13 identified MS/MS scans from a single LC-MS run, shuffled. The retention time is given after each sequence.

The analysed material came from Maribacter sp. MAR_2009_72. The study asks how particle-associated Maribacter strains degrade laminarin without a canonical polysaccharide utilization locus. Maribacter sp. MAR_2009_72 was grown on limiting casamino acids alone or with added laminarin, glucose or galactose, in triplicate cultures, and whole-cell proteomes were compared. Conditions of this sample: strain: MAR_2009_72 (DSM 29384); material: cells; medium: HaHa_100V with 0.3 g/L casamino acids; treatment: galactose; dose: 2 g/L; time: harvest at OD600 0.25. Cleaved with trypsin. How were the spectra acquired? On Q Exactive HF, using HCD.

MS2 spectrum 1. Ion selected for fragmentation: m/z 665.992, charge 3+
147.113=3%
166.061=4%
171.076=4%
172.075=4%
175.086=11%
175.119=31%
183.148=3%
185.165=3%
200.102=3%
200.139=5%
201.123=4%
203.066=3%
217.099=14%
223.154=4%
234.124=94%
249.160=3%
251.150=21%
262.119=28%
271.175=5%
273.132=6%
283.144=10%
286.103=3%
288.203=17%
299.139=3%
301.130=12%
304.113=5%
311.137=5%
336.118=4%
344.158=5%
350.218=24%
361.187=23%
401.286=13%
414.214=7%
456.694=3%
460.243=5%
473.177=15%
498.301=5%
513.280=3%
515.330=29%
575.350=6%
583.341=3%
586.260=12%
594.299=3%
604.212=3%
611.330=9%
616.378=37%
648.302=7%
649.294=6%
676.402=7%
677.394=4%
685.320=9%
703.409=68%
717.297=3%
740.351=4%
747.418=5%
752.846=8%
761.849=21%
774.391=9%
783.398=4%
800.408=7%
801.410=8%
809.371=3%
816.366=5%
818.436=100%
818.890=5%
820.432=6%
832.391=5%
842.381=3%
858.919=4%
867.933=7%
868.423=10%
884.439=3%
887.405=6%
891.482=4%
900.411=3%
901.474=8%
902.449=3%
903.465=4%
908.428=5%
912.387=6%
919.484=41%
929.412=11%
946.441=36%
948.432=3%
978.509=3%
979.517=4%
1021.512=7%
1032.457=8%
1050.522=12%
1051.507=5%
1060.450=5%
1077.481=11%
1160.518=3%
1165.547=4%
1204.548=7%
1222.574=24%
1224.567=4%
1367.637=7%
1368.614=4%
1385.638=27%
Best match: NFVLHYGDMTDSTNLIR
Confidence: almost certain, 99%
Ion assignments: [(175.12, "y1"), (203.07, "int. DS"), (223.15, "int. LH-CO"), (234.12, "a2"), (251.15, "int. LH"), (262.12, "b2"), (271.18, "y2-NH3"), (273.13, "int. HY-CO"), (286.10, "int. TDS-H2O"), (288.20, "y2"), (301.13, "int. HY"), (304.11, "int. TDS"), (336.12, "int. YGD"), (344.16, "b3-NH3"), (350.22, "int. VLH"), (361.19, "b3"), (401.29, "y3"), (414.21, "int. LHY"), (460.24, "y8²⁺"), (473.18, "int. HYGD"), (498.30, "y4-NH3"), (513.28, "int. VLHY"), (515.33, "y4"), (594.30, "b5-NH3"), (611.33, "b5"), (616.38, "y5"), (703.41, "y6"), (752.85, "y13-H2O²⁺"), (761.85, "y13²⁺"), (774.39, "b6"), (801.41, "y7-NH3"), (818.44, "y7"), (858.92, "y15-H2O²⁺"), (867.93, "y15²⁺"), (901.47, "y8-H2O"), (902.45, "y8-NH3"), (919.48, "y8"), (929.41, "b8-NH3"), (946.44, "b8"), (1050.52, "y9"), (1060.45, "b9-NH3"), (1077.48, "b9"), (1160.52, "b10-H2O"), (1165.55, "y10"), (1222.57, "y11"), (1367.64, "y12-H2O"), (1368.61, "y12-NH3"), (1385.64, "y12")]
tR = 59.9 min

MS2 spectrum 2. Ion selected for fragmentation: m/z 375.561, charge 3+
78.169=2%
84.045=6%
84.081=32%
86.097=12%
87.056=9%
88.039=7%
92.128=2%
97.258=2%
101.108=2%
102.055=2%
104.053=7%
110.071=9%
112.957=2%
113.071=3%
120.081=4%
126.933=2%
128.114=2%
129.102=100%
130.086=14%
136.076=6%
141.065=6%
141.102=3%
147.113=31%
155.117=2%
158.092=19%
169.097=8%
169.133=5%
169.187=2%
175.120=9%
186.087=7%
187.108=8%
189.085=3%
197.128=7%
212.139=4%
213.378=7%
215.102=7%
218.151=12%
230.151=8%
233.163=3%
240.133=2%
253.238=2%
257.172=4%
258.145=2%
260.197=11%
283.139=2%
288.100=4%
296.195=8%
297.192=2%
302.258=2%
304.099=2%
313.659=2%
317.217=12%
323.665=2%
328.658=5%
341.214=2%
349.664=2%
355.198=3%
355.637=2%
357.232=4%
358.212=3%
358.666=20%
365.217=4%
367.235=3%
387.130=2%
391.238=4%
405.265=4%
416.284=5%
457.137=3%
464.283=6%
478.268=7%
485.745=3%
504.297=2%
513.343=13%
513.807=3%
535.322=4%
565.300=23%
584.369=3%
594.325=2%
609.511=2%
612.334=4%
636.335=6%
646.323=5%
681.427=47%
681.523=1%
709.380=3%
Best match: VDTKPAPVVAK
Confidence: almost certain, 99%
Ion assignments: [(84.08, "Imm-K-NH3"), (88.04, "Imm-D"), (101.11, "Imm-K"), (129.10, "y1-H2O"), (130.09, "y1-NH3"), (147.11, "y1"), (187.11, "a2"), (215.10, "b2"), (218.15, "y2"), (257.17, "y5²⁺"), (296.20, "int. PVV"), (297.19, "int. KPA"), (317.22, "y3"), (341.21, "y7²⁺"), (355.20, "b7²⁺"), (365.22, "int. PAPV"), (367.24, "int. APVV"), (405.27, "y8²⁺"), (416.28, "y4"), (464.28, "int. PAPVV"), (504.30, "y10-H2O²⁺"), (513.34, "y5"), (535.32, "int. PAPVVA"), (584.37, "y6"), (594.33, "b6-H2O"), (612.33, "b6"), (681.43, "y7"), (709.38, "b7")]
tR = 16.8 min

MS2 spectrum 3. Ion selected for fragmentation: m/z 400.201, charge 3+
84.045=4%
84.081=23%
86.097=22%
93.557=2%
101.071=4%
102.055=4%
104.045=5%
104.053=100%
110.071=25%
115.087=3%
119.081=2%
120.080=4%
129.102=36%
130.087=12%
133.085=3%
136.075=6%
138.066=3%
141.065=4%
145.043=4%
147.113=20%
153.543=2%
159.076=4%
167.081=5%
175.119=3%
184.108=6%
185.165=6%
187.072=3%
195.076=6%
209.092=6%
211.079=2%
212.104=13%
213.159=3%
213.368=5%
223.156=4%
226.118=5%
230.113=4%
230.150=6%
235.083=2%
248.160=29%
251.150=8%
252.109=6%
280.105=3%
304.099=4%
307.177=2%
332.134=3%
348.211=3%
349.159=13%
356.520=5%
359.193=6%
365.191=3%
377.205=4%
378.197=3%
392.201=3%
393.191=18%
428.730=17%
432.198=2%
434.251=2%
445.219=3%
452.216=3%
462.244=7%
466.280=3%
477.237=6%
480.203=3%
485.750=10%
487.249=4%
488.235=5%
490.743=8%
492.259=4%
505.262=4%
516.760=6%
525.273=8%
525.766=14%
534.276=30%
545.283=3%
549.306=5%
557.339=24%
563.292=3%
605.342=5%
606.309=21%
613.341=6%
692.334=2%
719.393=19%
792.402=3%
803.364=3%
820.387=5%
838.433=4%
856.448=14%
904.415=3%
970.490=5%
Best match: MPNHLTQETK
Confidence: almost certain, 99%
Ion assignments: [(84.05, "Imm-E-H2O"), (84.08, "Imm-K-NH3"), (86.10, "Imm-L/I"), (101.07, "Imm-Q"), (102.06, "Imm-E"), (104.05, "Imm-M"), (110.07, "Imm-H"), (129.10, "y1-H2O"), (130.09, "y1-NH3"), (147.11, "y1"), (184.11, "int. PN-CO"), (212.10, "int. PN"), (223.16, "int. HL-CO"), (230.11, "int. TQ"), (230.15, "y2-H2O"), (248.16, "y2"), (251.15, "int. HL"), (252.11, "int. NH"), (349.16, "int. PNH"), (356.52, "y9³⁺"), (359.19, "y3-H2O"), (365.19, "int. NHL"), (377.21, "y3"), (428.73, "y7²⁺"), (462.24, "int. PNHL"), (477.24, "y8-NH3²⁺"), (480.20, "b4"), (485.75, "y8²⁺"), (487.25, "y4-H2O"), (488.24, "y4-NH3"), (505.26, "y4"), (525.27, "y9-H2O²⁺"), (525.77, "y9-NH3²⁺"), (534.28, "y9²⁺"), (563.29, "int. PNHLT"), (606.31, "y5"), (719.39, "y6"), (856.45, "y7"), (970.49, "y8")]
tR = 15.7 min

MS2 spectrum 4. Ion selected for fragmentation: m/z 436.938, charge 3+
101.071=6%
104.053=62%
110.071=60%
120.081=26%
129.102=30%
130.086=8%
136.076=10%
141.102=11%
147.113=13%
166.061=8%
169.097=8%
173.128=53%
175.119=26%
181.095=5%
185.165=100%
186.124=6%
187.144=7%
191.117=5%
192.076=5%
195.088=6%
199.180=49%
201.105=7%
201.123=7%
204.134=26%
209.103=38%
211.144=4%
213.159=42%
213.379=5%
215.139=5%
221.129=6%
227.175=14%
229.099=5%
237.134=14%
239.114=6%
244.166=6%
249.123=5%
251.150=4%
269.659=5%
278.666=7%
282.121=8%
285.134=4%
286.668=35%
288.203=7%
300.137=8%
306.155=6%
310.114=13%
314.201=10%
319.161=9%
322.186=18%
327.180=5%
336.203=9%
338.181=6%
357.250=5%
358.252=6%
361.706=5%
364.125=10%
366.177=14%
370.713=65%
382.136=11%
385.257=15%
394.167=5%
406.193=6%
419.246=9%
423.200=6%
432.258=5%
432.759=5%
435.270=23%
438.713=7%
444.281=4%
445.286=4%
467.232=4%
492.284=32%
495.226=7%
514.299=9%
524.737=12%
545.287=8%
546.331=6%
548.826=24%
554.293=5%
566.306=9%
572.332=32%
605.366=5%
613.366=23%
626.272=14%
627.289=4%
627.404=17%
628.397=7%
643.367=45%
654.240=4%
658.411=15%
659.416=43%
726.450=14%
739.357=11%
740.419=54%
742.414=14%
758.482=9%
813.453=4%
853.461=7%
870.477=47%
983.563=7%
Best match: VLLIGADIRNPK
Confidence: almost certain, 99%
Ion assignments: [(129.10, "y1-H2O"), (130.09, "y1-NH3"), (147.11, "y1"), (185.17, "a2"), (213.16, "b2"), (244.17, "y2"), (314.20, "y5²⁺"), (492.28, "y9²⁺"), (548.83, "y10²⁺"), (605.37, "y11²⁺"), (742.41, "y6"), (813.45, "y7"), (870.48, "y8"), (983.56, "y9")]
tR = 42.7 min

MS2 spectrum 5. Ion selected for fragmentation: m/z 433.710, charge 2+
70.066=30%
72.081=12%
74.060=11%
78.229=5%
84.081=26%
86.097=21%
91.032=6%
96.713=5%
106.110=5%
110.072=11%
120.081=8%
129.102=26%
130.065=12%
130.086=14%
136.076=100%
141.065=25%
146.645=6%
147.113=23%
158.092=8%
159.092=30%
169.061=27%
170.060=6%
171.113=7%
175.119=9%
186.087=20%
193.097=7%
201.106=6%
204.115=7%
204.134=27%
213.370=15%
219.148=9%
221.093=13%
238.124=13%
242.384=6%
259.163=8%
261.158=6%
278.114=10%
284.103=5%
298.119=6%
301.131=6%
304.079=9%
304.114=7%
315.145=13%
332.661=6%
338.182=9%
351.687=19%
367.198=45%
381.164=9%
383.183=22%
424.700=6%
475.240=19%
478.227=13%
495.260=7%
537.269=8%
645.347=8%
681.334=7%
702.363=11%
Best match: ANWQYGK
Confidence: almost certain, 99%
Ion assignments: [(84.08, "Imm-K-NH3"), (129.10, "y1-H2O"), (130.09, "y1-NH3"), (136.08, "Imm-Y"), (147.11, "y1"), (158.09, "a2"), (159.09, "Imm-W"), (169.06, "b2-NH3"), (186.09, "b2"), (193.10, "int. YG-CO"), (204.13, "y2"), (221.09, "int. YG"), (301.13, "int. NW"), (315.15, "int. WQ"), (332.66, "y5-NH3²⁺"), (367.20, "y3"), (478.23, "y4-NH3"), (495.26, "y4"), (681.33, "y5")]
tR = 25.4 min

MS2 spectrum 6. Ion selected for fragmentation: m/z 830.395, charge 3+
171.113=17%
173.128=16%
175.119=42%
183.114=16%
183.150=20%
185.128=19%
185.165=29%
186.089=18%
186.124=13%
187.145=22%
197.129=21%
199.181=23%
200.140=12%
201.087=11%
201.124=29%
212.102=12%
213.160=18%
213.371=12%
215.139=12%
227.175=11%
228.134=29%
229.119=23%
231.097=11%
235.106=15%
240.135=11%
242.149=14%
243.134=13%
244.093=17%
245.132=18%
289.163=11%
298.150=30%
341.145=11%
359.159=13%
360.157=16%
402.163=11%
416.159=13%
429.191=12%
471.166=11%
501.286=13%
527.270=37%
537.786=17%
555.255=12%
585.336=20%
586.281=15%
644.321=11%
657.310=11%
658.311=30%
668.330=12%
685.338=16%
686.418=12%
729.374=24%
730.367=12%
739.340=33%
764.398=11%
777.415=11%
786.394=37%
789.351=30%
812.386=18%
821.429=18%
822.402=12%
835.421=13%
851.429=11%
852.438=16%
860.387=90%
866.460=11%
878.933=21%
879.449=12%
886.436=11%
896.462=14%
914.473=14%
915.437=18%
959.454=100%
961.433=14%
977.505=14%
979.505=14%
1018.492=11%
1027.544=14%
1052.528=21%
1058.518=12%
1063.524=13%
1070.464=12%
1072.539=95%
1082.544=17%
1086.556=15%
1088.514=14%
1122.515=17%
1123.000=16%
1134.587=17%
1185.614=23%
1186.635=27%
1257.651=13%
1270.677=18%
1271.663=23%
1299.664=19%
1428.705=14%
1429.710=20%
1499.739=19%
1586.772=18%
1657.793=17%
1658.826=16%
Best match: GMGGAMDLVASAENIIVAMMHTNR
Confidence: almost certain, 99%
Ion assignments: [(175.12, "y1"), (186.09, "int. GGA"), (289.16, "y2"), (360.16, "int. MDL"), (402.16, "int. SAEN"), (527.27, "y4"), (658.31, "y5"), (789.35, "y6"), (860.39, "y7"), (878.93, "y16²⁺"), (959.45, "y8"), (1058.52, "y19²⁺"), (1072.54, "y9"), (1185.61, "y10"), (1299.66, "y11"), (1428.71, "y12"), (1429.71, "y12 isotope"), (1499.74, "y13"), (1586.77, "y14"), (1657.79, "y15")]
tR = 86.4 min

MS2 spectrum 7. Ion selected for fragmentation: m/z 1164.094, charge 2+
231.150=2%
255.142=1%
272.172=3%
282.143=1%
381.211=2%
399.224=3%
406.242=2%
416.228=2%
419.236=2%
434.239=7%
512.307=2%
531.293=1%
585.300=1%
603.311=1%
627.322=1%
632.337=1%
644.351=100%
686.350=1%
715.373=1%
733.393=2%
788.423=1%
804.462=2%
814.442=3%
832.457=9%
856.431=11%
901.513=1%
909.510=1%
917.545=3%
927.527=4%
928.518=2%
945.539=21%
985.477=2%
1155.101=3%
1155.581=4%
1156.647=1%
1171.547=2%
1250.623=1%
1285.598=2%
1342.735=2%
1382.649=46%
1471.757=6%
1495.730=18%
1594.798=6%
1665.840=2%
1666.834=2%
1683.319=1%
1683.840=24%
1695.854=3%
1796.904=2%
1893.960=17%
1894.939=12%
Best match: KTGFPTTVLPNWEPDPGAFPR
Confidence: almost certain, 99%
Ion assignments: [(255.14, "y2-NH3"), (272.17, "y2"), (399.22, "int. PTTV"), (406.24, "a4"), (416.23, "b4-H2O"), (419.24, "y3"), (434.24, "b4"), (512.31, "int. PTTVL"), (531.29, "b5"), (627.32, "y6-NH3"), (632.34, "b6"), (644.35, "y6"), (715.37, "b7-H2O"), (733.39, "b7"), (804.46, "a8"), (814.44, "b8-H2O"), (832.46, "b8"), (856.43, "y8"), (917.55, "a9"), (927.53, "b9-H2O"), (928.52, "b9-NH3"), (945.54, "b9"), (985.48, "y9"), (1155.10, "parent-H2O²⁺"), (1155.58, "parent-NH3²⁺"), (1156.65, "b11"), (1171.55, "y10"), (1285.60, "y11"), (1342.74, "b12"), (1382.65, "y12"), (1471.76, "b13"), (1495.73, "y13"), (1594.80, "y14"), (1665.84, "b15-H2O"), (1666.83, "b15-NH3"), (1683.84, "b15"), (1695.85, "y15"), (1796.90, "y16"), (1893.96, "y17")]
tR = 63.4 min

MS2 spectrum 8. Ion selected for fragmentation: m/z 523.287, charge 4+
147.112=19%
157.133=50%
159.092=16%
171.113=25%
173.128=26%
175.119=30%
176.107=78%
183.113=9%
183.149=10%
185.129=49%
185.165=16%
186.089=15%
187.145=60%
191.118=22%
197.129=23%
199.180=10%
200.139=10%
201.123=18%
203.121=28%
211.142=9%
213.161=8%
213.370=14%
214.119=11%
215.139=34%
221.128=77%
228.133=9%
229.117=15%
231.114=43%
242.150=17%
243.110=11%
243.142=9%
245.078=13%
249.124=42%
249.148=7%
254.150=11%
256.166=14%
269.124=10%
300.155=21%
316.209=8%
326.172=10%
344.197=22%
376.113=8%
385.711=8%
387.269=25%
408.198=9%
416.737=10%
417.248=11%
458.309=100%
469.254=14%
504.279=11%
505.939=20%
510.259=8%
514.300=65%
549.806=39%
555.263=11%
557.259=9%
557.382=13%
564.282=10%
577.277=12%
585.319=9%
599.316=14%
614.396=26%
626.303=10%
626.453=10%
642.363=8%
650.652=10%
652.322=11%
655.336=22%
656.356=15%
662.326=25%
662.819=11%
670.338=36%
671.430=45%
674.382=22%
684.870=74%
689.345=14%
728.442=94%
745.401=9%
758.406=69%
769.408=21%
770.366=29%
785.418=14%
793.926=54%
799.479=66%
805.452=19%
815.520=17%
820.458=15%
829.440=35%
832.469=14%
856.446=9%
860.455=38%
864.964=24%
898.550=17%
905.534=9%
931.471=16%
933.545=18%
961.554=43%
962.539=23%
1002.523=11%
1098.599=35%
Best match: FTIAAAFGNVHGVYKPGNVK
Confidence: almost certain, 99%
Ion assignments: [(147.11, "y1"), (214.12, "int. AAA"), (221.13, "a2"), (231.11, "b2-H2O"), (249.12, "b2"), (256.17, "int. IAA"), (269.12, "int. PGN"), (344.20, "b3-H2O"), (408.20, "int. GNVH"), (417.25, "y4"), (504.28, "b5"), (505.94, "y14³⁺"), (514.30, "y5"), (549.81, "y10²⁺"), (656.36, "y12²⁺"), (684.87, "y13²⁺"), (758.41, "y14²⁺"), (785.42, "y15-NH3²⁺"), (793.93, "y15²⁺"), (805.45, "y7"), (829.44, "y16²⁺"), (856.45, "y17-NH3²⁺"), (864.96, "y17²⁺"), (961.55, "y9"), (1098.60, "y10")]
tR = 82.3 min

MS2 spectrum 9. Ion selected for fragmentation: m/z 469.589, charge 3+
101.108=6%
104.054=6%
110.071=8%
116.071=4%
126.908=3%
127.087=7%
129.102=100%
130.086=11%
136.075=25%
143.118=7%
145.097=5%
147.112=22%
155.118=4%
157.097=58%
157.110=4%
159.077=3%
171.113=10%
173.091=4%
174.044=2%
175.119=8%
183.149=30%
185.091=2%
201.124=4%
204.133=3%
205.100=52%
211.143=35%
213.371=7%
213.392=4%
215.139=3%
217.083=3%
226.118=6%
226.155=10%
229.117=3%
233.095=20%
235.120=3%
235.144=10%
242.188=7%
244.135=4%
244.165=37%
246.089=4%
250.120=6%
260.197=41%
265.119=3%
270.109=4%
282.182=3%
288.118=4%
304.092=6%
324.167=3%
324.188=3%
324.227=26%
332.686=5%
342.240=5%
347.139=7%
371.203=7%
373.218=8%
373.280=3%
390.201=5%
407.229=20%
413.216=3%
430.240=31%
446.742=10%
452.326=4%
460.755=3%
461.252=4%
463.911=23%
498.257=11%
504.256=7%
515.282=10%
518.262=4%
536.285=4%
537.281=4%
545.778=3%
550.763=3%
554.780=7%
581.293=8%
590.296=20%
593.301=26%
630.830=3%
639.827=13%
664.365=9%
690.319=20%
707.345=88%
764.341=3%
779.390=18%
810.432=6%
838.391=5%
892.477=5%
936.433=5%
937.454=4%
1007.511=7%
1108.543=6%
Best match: KVATDIDKEYPK
Confidence: almost certain, 99%
Ion assignments: [(101.11, "a1"), (129.10, "y1-H2O"), (130.09, "y1-NH3"), (136.08, "Imm-Y"), (147.11, "y1"), (211.14, "b2-NH3"), (226.16, "y2-H2O"), (244.17, "y2"), (270.11, "int. ATD-H2O"), (282.18, "b3-NH3"), (288.12, "int. ATD"), (324.17, "y5-NH3²⁺"), (332.69, "y5²⁺"), (390.20, "y6²⁺"), (407.23, "y3"), (446.74, "y7²⁺"), (463.91, "parent-NH3³⁺"), (498.26, "b5-NH3"), (504.26, "y8²⁺"), (515.28, "b5"), (518.26, "y4-H2O"), (545.78, "y9-H2O²⁺"), (554.78, "y9²⁺"), (581.29, "y10-H2O²⁺"), (590.30, "y10²⁺"), (630.83, "b11²⁺"), (639.83, "y11²⁺"), (664.37, "y5"), (779.39, "y6"), (892.48, "y7"), (1007.51, "y8"), (1108.54, "y9")]
tR = 21.8 min

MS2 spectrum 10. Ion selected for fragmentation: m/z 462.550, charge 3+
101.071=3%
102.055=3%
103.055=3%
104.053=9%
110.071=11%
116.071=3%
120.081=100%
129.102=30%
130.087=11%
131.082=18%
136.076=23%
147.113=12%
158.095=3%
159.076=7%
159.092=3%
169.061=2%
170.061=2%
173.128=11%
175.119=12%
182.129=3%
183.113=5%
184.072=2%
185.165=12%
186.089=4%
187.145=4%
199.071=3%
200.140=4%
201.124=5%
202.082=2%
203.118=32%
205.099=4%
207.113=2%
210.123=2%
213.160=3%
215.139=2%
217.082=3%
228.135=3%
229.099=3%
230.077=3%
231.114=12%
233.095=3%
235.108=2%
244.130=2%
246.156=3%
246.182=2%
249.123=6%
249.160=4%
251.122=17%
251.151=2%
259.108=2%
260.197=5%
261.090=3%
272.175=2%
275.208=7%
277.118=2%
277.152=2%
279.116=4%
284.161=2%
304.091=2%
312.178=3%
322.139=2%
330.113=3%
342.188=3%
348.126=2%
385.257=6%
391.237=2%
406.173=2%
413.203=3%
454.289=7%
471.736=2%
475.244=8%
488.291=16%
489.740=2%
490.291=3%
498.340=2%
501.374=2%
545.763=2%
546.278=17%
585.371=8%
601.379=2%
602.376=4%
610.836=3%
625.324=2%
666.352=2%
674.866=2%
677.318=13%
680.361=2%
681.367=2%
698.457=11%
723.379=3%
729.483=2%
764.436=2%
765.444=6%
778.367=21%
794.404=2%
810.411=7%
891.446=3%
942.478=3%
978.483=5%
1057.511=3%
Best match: FMESITMAYHR
Confidence: almost certain, 99%
Ion assignments: [(102.06, "Imm-E"), (104.05, "Imm-M"), (110.07, "Imm-H"), (120.08, "Imm-F"), (136.08, "Imm-Y"), (158.10, "y1-NH3"), (175.12, "y1"), (251.12, "a2"), (279.12, "b2"), (312.18, "y2"), (475.24, "y3"), (489.74, "y8²⁺"), (546.28, "y4"), (677.32, "y5"), (778.37, "y6"), (891.45, "y7"), (978.48, "y8")]
tR = 47.3 min

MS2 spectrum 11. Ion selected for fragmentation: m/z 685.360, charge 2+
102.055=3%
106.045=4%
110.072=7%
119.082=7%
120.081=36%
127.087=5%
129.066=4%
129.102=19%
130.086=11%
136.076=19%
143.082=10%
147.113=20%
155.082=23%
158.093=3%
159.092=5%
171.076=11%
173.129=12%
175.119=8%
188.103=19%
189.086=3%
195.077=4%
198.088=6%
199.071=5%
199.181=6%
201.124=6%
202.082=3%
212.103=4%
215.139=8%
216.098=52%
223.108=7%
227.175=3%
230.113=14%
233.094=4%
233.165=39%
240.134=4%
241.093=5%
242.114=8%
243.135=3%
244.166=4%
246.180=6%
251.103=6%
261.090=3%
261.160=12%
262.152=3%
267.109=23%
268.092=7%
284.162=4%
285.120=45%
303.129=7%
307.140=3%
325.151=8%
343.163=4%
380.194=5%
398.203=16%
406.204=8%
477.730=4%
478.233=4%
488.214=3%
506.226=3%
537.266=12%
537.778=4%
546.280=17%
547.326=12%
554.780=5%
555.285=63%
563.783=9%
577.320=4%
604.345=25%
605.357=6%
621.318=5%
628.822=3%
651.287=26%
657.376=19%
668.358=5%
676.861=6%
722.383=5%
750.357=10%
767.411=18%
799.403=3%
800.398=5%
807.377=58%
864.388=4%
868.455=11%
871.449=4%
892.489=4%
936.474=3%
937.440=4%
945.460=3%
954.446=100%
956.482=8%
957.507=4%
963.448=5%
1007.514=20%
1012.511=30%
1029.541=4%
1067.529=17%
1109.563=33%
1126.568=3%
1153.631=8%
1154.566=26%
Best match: LFPGSTYGPGFVK
Confidence: almost certain, 99%
Ion assignments: [(120.08, "Imm-F"), (129.10, "y1-H2O"), (130.09, "y1-NH3"), (136.08, "Imm-Y"), (147.11, "y1"), (212.10, "int. GPG"), (233.17, "a2"), (242.11, "int. PGS"), (246.18, "y2"), (261.16, "b2"), (343.16, "int. PGST"), (506.23, "int. PGSTY"), (546.28, "y11-H2O²⁺"), (547.33, "y5"), (555.29, "y11²⁺"), (604.35, "y6"), (628.82, "y12²⁺"), (767.41, "y7"), (868.46, "y8"), (1012.51, "y10"), (1109.56, "y11")]
Likely also present: NTSIFGVNMGSSR, charge 2, m/z 685.33; its peaks: y1 175.12, b2 216.10, y2 262.15, b3 303.13, y4 406.20, y6 651.29, y7 750.36, y8 807.38, y9 954.45, y10 1067.53, y11 1154.57
tR = 52.0 min

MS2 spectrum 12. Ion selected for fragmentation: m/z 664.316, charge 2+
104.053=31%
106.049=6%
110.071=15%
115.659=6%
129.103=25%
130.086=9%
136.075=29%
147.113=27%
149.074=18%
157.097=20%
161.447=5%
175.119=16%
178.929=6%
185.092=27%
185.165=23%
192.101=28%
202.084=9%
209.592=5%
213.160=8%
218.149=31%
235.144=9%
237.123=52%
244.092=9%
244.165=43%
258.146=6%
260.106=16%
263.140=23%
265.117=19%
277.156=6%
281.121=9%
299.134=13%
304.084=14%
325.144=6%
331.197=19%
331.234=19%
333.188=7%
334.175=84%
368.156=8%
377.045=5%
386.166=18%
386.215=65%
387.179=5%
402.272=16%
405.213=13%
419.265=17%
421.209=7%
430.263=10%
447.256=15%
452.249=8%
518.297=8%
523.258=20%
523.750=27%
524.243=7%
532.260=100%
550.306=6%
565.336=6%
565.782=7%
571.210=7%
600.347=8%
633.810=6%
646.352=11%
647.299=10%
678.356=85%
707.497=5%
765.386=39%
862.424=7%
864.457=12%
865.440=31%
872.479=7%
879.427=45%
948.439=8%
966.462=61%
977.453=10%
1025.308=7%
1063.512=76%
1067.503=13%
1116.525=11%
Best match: YTPSNSPTFASR
Confidence: almost certain, 99%
Ion assignments: [(136.08, "Imm-Y"), (157.10, "int. PS-CO"), (175.12, "y1"), (185.09, "int. PS"), (237.12, "a2"), (265.12, "b2"), (281.12, "int. PSN-H2O"), (299.13, "int. PSN"), (333.19, "y3"), (334.18, "a3"), (386.17, "int. PSNS"), (523.26, "y10-H2O²⁺"), (523.75, "y10-NH3²⁺"), (532.26, "y10²⁺"), (678.36, "y6"), (765.39, "y7"), (879.43, "y8"), (966.46, "y9"), (1063.51, "y10")]
tR = 29.2 min

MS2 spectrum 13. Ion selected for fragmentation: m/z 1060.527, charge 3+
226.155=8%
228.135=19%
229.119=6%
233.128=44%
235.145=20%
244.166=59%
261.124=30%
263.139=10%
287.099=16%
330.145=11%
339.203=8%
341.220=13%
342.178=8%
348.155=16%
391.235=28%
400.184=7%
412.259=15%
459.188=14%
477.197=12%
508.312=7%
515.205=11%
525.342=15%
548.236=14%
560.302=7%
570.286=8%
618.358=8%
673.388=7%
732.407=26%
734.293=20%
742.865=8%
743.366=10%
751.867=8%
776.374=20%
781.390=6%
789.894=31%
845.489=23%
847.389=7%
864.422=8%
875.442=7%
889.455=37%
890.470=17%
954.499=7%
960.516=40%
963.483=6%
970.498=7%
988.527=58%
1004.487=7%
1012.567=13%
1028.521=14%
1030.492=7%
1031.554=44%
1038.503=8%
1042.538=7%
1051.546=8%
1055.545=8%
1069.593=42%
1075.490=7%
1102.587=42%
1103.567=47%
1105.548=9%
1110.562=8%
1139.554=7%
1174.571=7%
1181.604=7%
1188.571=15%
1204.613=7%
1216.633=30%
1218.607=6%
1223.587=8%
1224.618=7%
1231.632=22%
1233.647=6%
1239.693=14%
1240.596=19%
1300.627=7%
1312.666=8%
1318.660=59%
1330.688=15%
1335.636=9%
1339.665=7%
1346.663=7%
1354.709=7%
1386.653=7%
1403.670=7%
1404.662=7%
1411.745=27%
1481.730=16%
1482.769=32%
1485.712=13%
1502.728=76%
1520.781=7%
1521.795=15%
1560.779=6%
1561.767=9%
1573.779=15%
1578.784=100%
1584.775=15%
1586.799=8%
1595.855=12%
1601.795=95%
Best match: VYTFQHLVDLNGDVPYSEAADINNLFPK
Confidence: almost certain, 99%
Ion assignments: [(226.16, "y2-H2O"), (228.14, "int. LN"), (229.12, "int. DL"), (233.13, "int. PY-CO"), (235.15, "a2"), (244.17, "y2"), (261.12, "int. PY"), (263.14, "b2"), (287.10, "int. NGD"), (330.15, "int. PYS-H2O"), (342.18, "int. INN"), (348.16, "int. PYS"), (391.24, "y3"), (400.18, "int. DLNG"), (477.20, "int. PYSE"), (548.24, "int. PYSEA"), (618.36, "y5"), (732.41, "y6"), (742.87, "b13-H2O²⁺"), (743.37, "b13-H2O²⁺ isotope"), (751.87, "b13²⁺"), (776.37, "b6"), (789.89, "y14²⁺"), (845.49, "y7"), (889.46, "b7"), (960.52, "y8"), (988.53, "b8"), (1030.49, "b18-H2O²⁺"), (1031.55, "y9"), (1102.59, "y10"), (1216.63, "b10"), (1231.63, "y11"), (1312.67, "b11-H2O"), (1318.66, "y12"), (1330.69, "b11"), (1386.65, "b25-NH3²⁺"), (1481.73, "y13"), (1485.71, "b13-NH3"), (1502.73, "b13"), (1560.78, "y14-H2O"), (1561.77, "y14-NH3"), (1578.78, "y14"), (1584.78, "b14-NH3"), (1601.80, "b14")]
tR = 78.3 min